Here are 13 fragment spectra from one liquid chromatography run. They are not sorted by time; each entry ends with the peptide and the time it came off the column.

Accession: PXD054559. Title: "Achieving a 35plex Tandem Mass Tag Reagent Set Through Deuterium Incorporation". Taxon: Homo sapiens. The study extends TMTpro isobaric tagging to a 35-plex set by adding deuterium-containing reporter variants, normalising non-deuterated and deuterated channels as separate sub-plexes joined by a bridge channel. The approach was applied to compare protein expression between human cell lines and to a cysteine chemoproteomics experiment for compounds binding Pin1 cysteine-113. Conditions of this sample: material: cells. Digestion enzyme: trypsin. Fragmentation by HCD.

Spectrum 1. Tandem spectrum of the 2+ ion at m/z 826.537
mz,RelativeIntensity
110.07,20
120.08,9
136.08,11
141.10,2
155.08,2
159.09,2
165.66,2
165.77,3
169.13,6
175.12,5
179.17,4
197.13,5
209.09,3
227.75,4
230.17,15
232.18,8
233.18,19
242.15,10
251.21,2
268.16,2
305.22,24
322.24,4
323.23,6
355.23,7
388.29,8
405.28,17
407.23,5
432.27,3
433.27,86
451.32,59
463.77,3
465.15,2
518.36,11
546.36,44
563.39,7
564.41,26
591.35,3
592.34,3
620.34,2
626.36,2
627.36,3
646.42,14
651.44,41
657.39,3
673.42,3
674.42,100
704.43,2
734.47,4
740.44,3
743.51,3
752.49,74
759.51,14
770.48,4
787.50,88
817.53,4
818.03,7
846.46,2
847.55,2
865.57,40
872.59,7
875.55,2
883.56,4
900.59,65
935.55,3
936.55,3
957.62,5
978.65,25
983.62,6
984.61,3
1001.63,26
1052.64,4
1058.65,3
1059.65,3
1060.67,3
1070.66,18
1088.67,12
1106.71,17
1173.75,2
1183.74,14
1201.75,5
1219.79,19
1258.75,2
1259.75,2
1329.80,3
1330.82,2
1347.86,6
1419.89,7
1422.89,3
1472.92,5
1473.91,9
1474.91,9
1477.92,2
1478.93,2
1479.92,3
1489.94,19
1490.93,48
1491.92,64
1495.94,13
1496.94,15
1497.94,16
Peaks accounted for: 451.32 (y1), 564.41 (y2), 651.44 (y3), 752.49 (y4), 865.57 (y5), 978.65 (y6), 1106.71 (y7), 1219.79 (y8), 433.27 (b1), 546.36 (b2), 674.42 (b3), 787.50 (b4), 900.59 (b5), 1001.63 (b6), 1088.67 (b7), 1201.75 (b8), 734.47 (y4-H2O), 847.55 (y5-H2O), 657.39 (b3-NH3), 770.48 (b4-NH3), 883.56 (b5-NH3), 983.62 (b6-H2O), 984.61 (b6-NH3), 1070.66 (b7-H2O), 1183.74 (b8-H2O), 405.28 (a1), 518.36 (a2), 646.42 (a3), 759.51 (a4), 872.59 (a5), 1060.67 (a7), 1173.75 (a8), 817.53 (precursor-H2O 2+), 818.03 (precursor-NH3 2+), 242.15 (int. LQ), 355.23 (int. LQL), 305.22 (cleaved tag)
Assignment: [TMTpro]-QLQLITSLK[TMTpro] (confident)
Eluted at 77.4 min

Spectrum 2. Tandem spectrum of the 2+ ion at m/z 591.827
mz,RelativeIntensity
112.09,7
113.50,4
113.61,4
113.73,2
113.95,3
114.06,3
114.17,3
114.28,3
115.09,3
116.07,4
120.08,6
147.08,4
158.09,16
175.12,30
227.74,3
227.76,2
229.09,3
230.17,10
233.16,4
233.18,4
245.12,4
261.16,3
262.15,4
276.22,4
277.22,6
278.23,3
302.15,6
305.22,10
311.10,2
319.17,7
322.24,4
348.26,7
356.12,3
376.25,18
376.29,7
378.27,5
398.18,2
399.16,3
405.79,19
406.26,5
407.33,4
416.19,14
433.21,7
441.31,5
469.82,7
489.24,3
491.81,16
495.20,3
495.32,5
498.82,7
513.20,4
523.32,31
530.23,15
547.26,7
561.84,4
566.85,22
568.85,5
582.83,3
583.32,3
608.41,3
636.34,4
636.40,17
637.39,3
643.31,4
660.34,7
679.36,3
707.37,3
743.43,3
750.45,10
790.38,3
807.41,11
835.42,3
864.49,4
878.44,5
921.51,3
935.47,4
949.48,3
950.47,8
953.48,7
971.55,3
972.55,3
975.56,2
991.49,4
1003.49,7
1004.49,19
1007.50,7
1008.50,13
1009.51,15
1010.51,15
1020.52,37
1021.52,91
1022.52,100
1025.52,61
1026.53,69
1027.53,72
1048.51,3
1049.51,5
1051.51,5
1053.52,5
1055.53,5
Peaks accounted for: 175.12 (y1), 262.15 (y2), 319.17 (y3), 433.21 (y4), 547.26 (y5), 660.34 (y6), 807.41 (y7), 376.25 (b1), 523.32 (b2), 636.40 (b3), 750.45 (b4), 864.49 (b5), 921.51 (b6), 158.09 (y1-NH3), 245.12 (y2-NH3), 302.15 (y3-NH3), 416.19 (y4-NH3), 530.23 (y5-NH3), 643.31 (y6-NH3), 790.38 (y7-NH3), 348.26 (a1), 495.32 (a2), 608.41 (a3), 583.32 (precursor-NH3 2+), 489.24 (int. FLNN), 112.09 (imm(R-NH3)), 120.08 (imm(F)), 305.22 (cleaved tag)
Assignment: [TMTpro]-AFLNNGSR (probable)
Eluted at 22.2 min

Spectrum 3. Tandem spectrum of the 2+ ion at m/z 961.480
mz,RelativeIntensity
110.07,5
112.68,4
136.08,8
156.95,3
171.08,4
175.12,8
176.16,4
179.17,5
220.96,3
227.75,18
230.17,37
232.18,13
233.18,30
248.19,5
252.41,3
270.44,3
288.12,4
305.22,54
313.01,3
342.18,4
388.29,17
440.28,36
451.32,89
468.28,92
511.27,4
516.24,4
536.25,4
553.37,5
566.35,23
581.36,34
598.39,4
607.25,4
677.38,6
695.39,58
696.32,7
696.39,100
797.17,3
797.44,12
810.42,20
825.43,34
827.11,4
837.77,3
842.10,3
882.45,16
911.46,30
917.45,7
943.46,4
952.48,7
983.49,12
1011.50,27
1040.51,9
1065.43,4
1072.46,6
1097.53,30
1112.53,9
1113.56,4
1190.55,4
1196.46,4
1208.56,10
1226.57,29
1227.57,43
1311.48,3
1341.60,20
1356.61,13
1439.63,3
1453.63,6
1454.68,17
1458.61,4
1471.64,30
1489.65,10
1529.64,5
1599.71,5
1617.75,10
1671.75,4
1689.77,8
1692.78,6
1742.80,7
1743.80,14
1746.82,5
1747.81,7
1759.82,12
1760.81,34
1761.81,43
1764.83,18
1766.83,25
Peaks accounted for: 451.32 (y1), 566.35 (y2), 695.39 (y3), 810.42 (y4), 911.46 (y5), 1040.51 (y6), 1097.53 (y7), 1226.57 (y8), 1341.60 (y9), 1454.68 (y10), 468.28 (b1), 581.36 (b2), 696.39 (b3), 825.43 (b4), 882.45 (b5), 1011.50 (b6), 1112.53 (b7), 1227.57 (b8), 1356.61 (b9), 1471.64 (b10), 677.38 (y3-H2O), 1208.56 (y8-H2O), 1453.63 (b10-H2O), 440.28 (a1), 553.37 (a2), 797.44 (a4), 983.49 (a6), 952.48 (precursor-H2O 2+), 288.12 (int. GET), 136.08 (imm(Y)), 305.22 (cleaved tag)
Assignment: [TMTpro]-YLDEGETDEDK[TMTpro] (confident)
Eluted at 30.7 min

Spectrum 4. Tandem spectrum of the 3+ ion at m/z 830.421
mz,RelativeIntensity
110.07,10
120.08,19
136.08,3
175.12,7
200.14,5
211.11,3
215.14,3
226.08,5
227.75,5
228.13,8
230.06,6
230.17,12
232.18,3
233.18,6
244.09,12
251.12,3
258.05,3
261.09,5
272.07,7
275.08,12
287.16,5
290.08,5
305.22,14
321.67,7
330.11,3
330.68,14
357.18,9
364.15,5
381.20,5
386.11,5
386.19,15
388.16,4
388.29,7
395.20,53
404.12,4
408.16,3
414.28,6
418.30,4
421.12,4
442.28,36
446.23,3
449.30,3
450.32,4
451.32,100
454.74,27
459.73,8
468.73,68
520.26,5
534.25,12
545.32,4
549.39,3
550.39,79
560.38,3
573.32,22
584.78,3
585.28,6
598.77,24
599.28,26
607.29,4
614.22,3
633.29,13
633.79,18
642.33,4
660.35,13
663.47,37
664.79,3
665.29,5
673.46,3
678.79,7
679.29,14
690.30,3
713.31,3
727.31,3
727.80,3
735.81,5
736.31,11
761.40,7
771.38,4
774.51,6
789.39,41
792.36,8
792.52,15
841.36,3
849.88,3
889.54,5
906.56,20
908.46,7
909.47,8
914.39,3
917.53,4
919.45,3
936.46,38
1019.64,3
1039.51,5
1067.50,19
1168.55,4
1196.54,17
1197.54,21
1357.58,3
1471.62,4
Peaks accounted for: 451.32 (y1), 550.39 (y2), 663.47 (y3), 792.52 (y4), 906.56 (y5), 1019.64 (y6), 442.28 (b1), 573.32 (b2), 287.16 (b2 2+), 660.35 (b3), 330.68 (b3 2+), 789.39 (b4), 395.20 (b4 2+), 936.46 (b5), 468.73 (b5 2+), 1067.50 (b6), 534.25 (b6 2+), 1196.54 (b7), 598.77 (b7 2+), 678.79 (b8 2+), 735.81 (b9 2+), 792.36 (b10 2+), 774.51 (y4-H2O), 889.54 (y5-NH3), 642.33 (b3-H2O), 321.67 (b3-H2O 2+), 771.38 (b4-H2O), 386.19 (b4-H2O 2+), 459.73 (b5-H2O 2+), 414.28 (a1), 545.32 (a2), 761.40 (a4), 908.46 (a5), 1039.51 (a6), 1168.55 (a7), 200.14 (int. NL-CO), 226.08 (int. NE-H2O), 228.13 (int. NL), 244.09 (int. NE), 261.09 (int. ME), 272.07 (int. EC[Carbamidomethyl]-H2O), 275.08 (int. C[Carbamidomethyl]N), 290.08 (int. EC[Carbamidomethyl]), 357.18 (int. LNE), 364.15 (int. SEF), 388.16 (int. C[Carbamidomethyl]NL), 408.16 (int. EFM), 421.12 (int. MEC[Carbamidomethyl]), 110.07 (imm(H)), 120.08 (imm(F)), 305.22 (cleaved tag), 599.28 (b7 2+ isotope), 909.47 (a5 isotope), 1197.54 (b7 isotope)
Assignment: [TMTpro]-HMSEFMEC[Carbamidomethyl]NLNELVK[TMTpro] (confident)
Eluted at 74.6 min

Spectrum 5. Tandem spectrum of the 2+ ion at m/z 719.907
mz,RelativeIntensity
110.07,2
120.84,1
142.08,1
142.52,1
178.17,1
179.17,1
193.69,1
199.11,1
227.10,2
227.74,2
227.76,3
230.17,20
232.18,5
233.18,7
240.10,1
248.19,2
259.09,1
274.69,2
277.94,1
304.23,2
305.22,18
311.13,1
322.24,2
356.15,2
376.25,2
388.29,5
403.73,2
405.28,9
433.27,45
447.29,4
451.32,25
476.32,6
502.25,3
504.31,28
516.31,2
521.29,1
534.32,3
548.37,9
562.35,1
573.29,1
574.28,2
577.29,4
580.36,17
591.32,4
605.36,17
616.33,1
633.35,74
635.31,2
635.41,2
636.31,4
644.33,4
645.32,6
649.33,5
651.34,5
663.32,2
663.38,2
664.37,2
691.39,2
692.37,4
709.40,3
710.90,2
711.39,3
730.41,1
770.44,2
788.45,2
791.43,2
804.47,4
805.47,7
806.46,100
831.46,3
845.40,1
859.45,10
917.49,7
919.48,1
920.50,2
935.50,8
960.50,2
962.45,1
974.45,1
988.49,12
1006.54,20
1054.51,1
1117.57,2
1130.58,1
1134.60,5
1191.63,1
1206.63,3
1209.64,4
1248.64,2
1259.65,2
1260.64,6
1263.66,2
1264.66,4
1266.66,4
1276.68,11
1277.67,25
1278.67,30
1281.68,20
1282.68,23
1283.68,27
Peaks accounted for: 451.32 (y1), 580.36 (y2), 709.40 (y3), 806.46 (y4), 403.73 (y4 2+), 935.50 (y5), 1006.54 (y6), 433.27 (b1), 504.31 (b2), 633.35 (b3), 730.41 (b4), 859.45 (b5), 988.49 (b6), 562.35 (y2-H2O), 691.39 (y3-H2O), 788.45 (y4-H2O), 917.49 (y5-H2O), 616.33 (b3-NH3), 405.28 (a1), 476.32 (a2), 605.36 (a3), 831.46 (a5), 960.50 (a6), 710.90 (precursor-H2O 2+), 711.39 (precursor-NH3 2+), 199.11 (int. EP-CO), 227.10 (int. EP), 259.09 (int. EE), 356.15 (int. EPE), 305.22 (cleaved tag)
Assignment: [TMTpro]-QAEPEEK[TMTpro] (confident)
Eluted at 13.3 min

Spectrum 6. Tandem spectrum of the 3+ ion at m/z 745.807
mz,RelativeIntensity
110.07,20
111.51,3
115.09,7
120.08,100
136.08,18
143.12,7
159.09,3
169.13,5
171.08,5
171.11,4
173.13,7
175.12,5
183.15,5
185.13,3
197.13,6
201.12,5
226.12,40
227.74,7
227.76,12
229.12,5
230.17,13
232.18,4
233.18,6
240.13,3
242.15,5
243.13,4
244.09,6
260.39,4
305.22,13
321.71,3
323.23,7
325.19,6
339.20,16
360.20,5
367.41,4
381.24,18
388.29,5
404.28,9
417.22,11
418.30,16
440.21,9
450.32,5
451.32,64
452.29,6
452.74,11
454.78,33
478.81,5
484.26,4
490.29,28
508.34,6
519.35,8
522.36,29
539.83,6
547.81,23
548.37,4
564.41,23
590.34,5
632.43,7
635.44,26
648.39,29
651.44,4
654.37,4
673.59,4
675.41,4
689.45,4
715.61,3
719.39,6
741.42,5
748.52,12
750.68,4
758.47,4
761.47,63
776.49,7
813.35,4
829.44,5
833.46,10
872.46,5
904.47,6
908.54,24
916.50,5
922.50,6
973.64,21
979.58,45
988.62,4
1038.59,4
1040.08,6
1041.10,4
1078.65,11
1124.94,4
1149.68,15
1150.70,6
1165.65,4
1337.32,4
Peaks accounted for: 451.32 (y1), 522.36 (y2), 635.44 (y3), 748.52 (y4), 973.64 (y6), 418.30 (b1), 519.35 (b2), 648.39 (b3), 761.47 (b4), 908.54 (b5), 979.58 (b6), 1078.65 (b7), 1149.68 (b8), 478.81 (y6-NH3 2+), 143.12 (int. AV-CO), 171.11 (int. AV), 185.13 (int. AL), 226.12 (int. PQ), 242.15 (int. QL), 243.13 (int. EL), 339.20 (int. LPQ), 452.29 (int. LPQL), 120.08 (imm(F)), 305.22 (cleaved tag)
Assignment: [TMTpro]-ITELFAVALPQLLAK[TMTpro] (confident)
Eluted at 86.7 min

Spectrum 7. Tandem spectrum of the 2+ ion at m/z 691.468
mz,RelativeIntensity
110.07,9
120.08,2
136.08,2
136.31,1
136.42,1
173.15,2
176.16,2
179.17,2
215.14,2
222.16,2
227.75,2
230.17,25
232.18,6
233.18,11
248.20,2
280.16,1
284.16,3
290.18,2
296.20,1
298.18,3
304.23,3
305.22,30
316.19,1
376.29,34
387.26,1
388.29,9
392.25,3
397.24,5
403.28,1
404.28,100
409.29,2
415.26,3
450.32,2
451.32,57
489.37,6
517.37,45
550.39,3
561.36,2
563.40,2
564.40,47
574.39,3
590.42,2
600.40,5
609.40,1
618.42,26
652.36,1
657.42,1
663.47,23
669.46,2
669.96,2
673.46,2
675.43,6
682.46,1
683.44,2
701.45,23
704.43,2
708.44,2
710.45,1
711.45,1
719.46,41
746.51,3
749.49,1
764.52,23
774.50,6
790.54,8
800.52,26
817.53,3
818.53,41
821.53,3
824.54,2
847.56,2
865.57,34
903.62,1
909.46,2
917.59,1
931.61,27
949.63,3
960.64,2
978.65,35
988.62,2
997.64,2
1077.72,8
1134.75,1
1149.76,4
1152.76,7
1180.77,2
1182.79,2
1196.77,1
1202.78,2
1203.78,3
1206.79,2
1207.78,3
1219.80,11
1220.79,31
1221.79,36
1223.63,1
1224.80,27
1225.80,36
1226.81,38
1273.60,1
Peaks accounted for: 451.32 (y1), 564.40 (y2), 663.47 (y3), 764.52 (y4), 865.57 (y5), 978.65 (y6), 404.28 (b1), 517.37 (b2), 618.42 (b3), 719.46 (b4), 818.53 (b5), 931.61 (b6), 746.51 (y4-H2O), 847.56 (y5-H2O), 960.64 (y6-H2O), 600.40 (b3-H2O), 701.45 (b4-H2O), 800.52 (b5-H2O), 376.29 (a1), 489.37 (a2), 590.42 (a3), 790.54 (a5), 903.62 (a6), 682.46 (precursor-H2O 2+), 215.14 (int. IT), 298.18 (int. ITT-H2O), 316.19 (int. ITT), 415.26 (int. ITTV), 305.22 (cleaved tag)
Assignment: [TMTpro]-VITTVLK[TMTpro] (confident)
Eluted at 60.8 min

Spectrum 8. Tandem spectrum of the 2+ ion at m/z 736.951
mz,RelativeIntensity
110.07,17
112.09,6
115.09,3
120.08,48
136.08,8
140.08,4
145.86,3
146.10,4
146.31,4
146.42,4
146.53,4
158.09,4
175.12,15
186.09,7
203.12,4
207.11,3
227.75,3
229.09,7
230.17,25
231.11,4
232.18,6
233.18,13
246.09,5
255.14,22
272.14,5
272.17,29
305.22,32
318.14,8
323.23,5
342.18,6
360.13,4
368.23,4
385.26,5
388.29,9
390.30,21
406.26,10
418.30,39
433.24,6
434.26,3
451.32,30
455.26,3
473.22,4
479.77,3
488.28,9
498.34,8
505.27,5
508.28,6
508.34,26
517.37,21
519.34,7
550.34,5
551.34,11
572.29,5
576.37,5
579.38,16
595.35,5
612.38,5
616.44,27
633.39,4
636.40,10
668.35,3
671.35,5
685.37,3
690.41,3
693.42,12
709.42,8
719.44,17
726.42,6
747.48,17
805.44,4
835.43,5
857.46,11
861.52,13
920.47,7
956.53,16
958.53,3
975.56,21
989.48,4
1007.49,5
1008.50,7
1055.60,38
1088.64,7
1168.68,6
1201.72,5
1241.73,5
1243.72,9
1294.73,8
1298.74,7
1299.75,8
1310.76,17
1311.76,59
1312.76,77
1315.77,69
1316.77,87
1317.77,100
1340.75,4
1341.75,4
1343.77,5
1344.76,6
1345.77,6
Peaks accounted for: 175.12 (y1), 272.17 (y2), 385.26 (y3), 498.34 (y4), 612.38 (y5), 726.42 (y6), 857.46 (y7), 956.53 (y8), 1055.60 (y9), 418.30 (b1), 517.37 (b2), 616.44 (b3), 747.48 (b4), 861.52 (b5), 975.56 (b6), 1088.64 (b7), 1201.72 (b8), 158.09 (y1-NH3), 255.14 (y2-NH3), 368.23 (y3-NH3), 595.35 (y5-NH3), 958.53 (b6-NH3), 390.30 (a1), 342.18 (int. NNL), 360.13 (int. MNN), 455.26 (int. NNLL), 473.22 (int. MNNL), 112.09 (imm(R-NH3)), 305.22 (cleaved tag)
Assignment: [TMTpro]-IVVMNNLLPR (confident)
Eluted at 80.1 min

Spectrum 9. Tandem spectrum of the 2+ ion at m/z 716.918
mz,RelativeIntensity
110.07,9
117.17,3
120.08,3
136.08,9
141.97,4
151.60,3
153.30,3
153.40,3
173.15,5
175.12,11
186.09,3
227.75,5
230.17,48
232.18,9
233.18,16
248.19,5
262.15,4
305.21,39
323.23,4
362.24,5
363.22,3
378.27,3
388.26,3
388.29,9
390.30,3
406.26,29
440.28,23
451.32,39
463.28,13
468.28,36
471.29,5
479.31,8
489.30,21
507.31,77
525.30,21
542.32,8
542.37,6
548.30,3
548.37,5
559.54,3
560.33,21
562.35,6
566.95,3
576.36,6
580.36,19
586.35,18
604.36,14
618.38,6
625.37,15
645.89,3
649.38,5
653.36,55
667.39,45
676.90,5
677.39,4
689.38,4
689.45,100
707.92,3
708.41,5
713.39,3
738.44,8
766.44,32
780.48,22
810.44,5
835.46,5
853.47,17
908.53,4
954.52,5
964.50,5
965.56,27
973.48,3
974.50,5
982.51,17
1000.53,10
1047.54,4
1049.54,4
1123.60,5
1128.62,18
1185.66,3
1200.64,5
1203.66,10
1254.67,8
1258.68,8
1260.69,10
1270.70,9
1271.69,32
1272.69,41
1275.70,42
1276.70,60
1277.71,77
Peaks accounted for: 451.32 (y1), 580.36 (y2), 667.39 (y3), 780.48 (y4), 908.53 (y5), 965.56 (y6), 468.28 (b1), 525.30 (b2), 653.36 (b3), 766.44 (b4), 853.47 (b5), 982.51 (b6), 562.35 (y2-H2O), 649.38 (y3-H2O), 835.46 (b5-H2O), 964.50 (b6-H2O), 440.28 (a1), 625.37 (a3), 738.44 (a4), 954.52 (a6), 707.92 (precursor-H2O 2+), 136.08 (imm(Y)), 305.21 (cleaved tag)
Assignment: [TMTpro]-YGQLSEK[TMTpro] (confident)
Eluted at 27.1 min

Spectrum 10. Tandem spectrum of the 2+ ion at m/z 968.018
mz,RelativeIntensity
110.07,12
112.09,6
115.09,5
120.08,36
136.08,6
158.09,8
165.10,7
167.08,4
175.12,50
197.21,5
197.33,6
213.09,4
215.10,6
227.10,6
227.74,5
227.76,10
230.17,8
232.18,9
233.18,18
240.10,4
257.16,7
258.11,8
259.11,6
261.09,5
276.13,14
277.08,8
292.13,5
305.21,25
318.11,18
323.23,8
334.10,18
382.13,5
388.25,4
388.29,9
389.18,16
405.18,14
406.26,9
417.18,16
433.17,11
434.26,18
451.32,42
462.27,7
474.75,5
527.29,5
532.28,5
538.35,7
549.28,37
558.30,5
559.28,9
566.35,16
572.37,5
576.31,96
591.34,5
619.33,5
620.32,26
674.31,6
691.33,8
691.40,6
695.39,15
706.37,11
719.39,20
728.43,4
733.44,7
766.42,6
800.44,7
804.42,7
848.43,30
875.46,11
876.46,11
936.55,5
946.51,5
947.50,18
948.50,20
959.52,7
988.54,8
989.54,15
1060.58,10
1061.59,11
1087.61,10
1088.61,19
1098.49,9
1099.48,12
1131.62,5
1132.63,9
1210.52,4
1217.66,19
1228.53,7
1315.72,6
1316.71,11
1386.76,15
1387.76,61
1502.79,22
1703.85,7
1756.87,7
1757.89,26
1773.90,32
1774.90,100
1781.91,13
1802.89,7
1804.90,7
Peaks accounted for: 175.12 (y1), 462.27 (y4), 576.31 (y5), 691.33 (y6), 804.42 (y7), 875.46 (y8), 988.54 (y9), 1087.61 (y10), 1315.72 (y12), 1386.76 (y13), 434.26 (b1), 549.28 (b2), 620.32 (b3), 719.39 (b4), 848.43 (b5), 947.50 (b6), 1060.58 (b7), 1131.62 (b8), 158.09 (y1-NH3), 257.16 (y2-NH3), 558.30 (y5-H2O), 559.28 (y5-NH3), 674.31 (y6-NH3), 406.26 (a1), 112.09 (imm(R-NH3)), 305.21 (cleaved tag), 876.46 (y8 isotope), 948.50 (b6 isotope), 1061.59 (b7 isotope)
Assignment: [TMTpro]-EDAVEVLAIDNTSVR (confident)
Eluted at 62.7 min

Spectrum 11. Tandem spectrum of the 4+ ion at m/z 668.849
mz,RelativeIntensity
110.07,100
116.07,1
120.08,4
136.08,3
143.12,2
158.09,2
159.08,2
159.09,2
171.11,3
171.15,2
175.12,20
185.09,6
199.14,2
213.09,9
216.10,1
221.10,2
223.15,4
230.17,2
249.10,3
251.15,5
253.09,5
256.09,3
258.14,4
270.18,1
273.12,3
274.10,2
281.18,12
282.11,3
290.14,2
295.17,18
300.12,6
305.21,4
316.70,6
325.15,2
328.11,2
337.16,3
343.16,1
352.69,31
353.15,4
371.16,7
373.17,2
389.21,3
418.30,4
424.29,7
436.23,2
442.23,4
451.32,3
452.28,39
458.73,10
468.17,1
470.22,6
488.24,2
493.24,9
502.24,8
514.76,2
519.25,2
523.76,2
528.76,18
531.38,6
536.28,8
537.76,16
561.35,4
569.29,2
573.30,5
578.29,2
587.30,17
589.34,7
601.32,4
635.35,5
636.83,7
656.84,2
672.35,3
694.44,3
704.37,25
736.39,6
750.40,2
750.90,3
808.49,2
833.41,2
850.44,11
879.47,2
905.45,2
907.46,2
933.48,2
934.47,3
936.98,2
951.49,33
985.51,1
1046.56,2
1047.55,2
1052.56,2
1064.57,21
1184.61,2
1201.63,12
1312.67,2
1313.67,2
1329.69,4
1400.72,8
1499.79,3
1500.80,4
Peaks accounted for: 175.12 (y1), 290.14 (y2), 389.21 (y3), 536.28 (y4), 635.35 (y5), 736.39 (y6), 850.44 (y7), 951.49 (y8), 1064.57 (y9), 1201.63 (y10), 601.32 (y10 2+), 1329.69 (y11), 1400.72 (y12), 1499.79 (y13), 750.40 (y13 2+), 452.28 (b1), 589.34 (b2), 295.17 (b2 2+), 704.37 (b3), 352.69 (b3 2+), 458.73 (b5 2+), 502.24 (b6 2+), 537.76 (b7 2+), 587.30 (b8 2+), 636.83 (b9 2+), 672.35 (b10 2+), 158.09 (y1-NH3), 273.12 (y2-NH3), 519.25 (y4-NH3), 933.48 (y8-H2O), 934.47 (y8-NH3), 1046.56 (y9-H2O), 1047.55 (y9-NH3), 1184.61 (y10-NH3), 1312.67 (y11-NH3), 656.84 (y11-NH3 2+), 493.24 (b6-H2O 2+), 528.76 (b7-H2O 2+), 578.29 (b8-H2O 2+), 424.29 (a1), 561.35 (a2), 143.12 (int. AV-CO), 159.08 (int. SA), 171.11 (int. AV), 171.15 (int. VV-CO), 185.09 (int. DP-CO), 199.14 (int. VV), 213.09 (int. DP), 216.10 (int. TN), 223.15 (int. HL-CO), 251.15 (int. HL), 253.09 (int. HD), 256.09 (int. DSA-H2O), 258.14 (int. SAV), 270.18 (int. AVV), 274.10 (int. DSA), 282.11 (int. PDS-H2O), 300.12 (int. PDS), 328.11 (int. DPD), 337.16 (int. AQH), 371.16 (int. PDSA), 373.17 (int. DSAV), 436.23 (int. VAQH), 470.22 (int. PDSAV), 569.29 (int. PDSAVV), 110.07 (imm(H)), 120.08 (imm(F)), 305.21 (cleaved tag), 750.90 (y13 2+ isotope), 1313.67 (y11-NH3 isotope), 1500.80 (y13 isotope)
Assignment: [TMTpro]-FHDPDSAVVAQHLTNTVFVDR (confident)
Eluted at 63.2 min

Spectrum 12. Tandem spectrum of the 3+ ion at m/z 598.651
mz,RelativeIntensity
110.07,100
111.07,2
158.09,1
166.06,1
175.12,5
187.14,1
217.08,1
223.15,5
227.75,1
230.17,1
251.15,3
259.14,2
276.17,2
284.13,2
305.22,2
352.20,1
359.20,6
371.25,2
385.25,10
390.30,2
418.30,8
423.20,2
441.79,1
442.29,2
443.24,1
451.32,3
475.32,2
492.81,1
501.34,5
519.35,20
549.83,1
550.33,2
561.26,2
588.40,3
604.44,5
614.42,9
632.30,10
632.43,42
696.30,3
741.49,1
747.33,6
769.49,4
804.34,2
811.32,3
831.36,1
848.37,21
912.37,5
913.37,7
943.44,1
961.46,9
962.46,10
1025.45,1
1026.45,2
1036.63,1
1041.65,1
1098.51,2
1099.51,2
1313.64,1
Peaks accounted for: 175.12 (y1), 276.17 (y2), 423.20 (y3), 696.30 (y6), 811.32 (y7), 912.37 (y8), 1025.45 (y9), 418.30 (b1), 519.35 (b2), 632.43 (b3), 769.49 (b4), 385.25 (b4 2+), 441.79 (b5 2+), 549.83 (b7 2+), 158.09 (y1-NH3), 259.14 (y2-NH3), 359.20 (y3-CH4SO), 561.26 (y5-CH4SO), 632.30 (y6-CH4SO), 747.33 (y7-CH4SO), 848.37 (y8-CH4SO), 961.46 (y9-CH4SO), 1098.51 (y10-CH4SO), 501.34 (b2-H2O), 614.42 (b3-H2O), 390.30 (a1), 604.44 (a3), 741.49 (a4), 217.08 (int. TD), 223.15 (int. LH-CO), 251.15 (int. LH), 352.20 (int. TLH), 110.07 (imm(H)), 305.22 (cleaved tag), 962.46 (y9-CH4SO isotope), 1099.51 (y10-CH4SO isotope)
Assignment: [TMTpro]-ITLHITDASDM[Oxidation]TR (confident)
Eluted at 39.8 min

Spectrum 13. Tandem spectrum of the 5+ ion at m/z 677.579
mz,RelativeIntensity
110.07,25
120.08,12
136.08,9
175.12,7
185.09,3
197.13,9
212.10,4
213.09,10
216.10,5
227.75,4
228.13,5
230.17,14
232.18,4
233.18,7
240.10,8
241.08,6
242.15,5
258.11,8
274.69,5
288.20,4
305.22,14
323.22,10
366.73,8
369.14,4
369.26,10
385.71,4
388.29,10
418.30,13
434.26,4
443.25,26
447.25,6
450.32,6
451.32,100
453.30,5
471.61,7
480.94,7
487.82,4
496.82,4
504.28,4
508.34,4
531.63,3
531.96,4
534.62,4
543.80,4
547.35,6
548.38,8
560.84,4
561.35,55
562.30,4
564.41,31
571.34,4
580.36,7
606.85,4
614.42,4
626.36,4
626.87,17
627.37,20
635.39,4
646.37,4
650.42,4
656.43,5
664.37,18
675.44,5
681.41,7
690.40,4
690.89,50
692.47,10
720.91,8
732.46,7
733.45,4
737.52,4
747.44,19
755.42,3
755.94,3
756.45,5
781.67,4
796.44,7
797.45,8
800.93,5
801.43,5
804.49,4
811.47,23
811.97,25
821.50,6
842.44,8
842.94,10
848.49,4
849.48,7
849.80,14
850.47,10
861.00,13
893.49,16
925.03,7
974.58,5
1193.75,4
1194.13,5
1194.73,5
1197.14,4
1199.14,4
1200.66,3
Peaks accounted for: 451.32 (y1), 564.41 (y2), 692.47 (y3), 821.50 (y4), 737.52 (b1), 369.26 (b1 2+), 453.30 (b3 2+), 496.82 (b4 2+), 561.35 (b5 2+), 626.87 (b6 2+), 690.89 (b7 2+), 747.44 (b8 2+), 811.47 (b9 2+), 861.00 (b10 2+), 925.03 (b11 2+), 675.44 (y3-NH3), 804.49 (y4-NH3), 487.82 (b4-H2O 2+), 305.22 (cleaved tag), 627.37 (b6 2+ isotope), 811.97 (b9 2+ isotope)
Assignment: [TMTpro]-K[TMTpro]PASEMQLQVQSQQEELEQLK[TMTpro] (confident)
Eluted at 66.0 min